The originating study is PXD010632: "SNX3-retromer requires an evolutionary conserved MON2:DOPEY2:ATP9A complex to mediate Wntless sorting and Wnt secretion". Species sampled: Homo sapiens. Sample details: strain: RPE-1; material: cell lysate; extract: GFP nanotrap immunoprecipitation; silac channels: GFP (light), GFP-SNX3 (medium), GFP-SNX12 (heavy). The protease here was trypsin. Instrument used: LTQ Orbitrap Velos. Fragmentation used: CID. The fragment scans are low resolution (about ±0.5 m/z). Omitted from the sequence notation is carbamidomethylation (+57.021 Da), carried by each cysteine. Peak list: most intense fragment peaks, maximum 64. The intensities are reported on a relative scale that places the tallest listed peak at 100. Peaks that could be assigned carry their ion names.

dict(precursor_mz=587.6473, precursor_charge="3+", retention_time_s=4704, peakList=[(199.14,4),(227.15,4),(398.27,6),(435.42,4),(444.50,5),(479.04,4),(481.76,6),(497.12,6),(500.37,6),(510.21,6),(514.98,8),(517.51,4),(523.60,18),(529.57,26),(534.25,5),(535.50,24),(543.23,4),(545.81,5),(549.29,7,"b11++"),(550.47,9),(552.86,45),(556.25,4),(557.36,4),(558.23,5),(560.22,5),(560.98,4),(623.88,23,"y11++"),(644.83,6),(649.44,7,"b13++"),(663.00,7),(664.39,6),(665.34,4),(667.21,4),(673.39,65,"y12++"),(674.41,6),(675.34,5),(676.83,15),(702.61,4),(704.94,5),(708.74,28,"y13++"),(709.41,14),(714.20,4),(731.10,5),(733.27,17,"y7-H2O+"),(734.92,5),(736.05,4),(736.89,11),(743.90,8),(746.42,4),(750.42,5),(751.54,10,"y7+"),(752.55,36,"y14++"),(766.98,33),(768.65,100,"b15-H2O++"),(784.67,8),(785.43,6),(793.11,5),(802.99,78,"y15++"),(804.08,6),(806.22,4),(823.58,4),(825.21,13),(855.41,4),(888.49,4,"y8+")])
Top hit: GVTSAVNIMHSSLQQGK(+4.03) (confident)
Molecular formula: C73H121[2H]4N23O25S; Theoretical neutral mass: 1759.9189 Da; Error: +0.7 ppm; Cleavages seen: 9 of 16; Species: Homo sapiens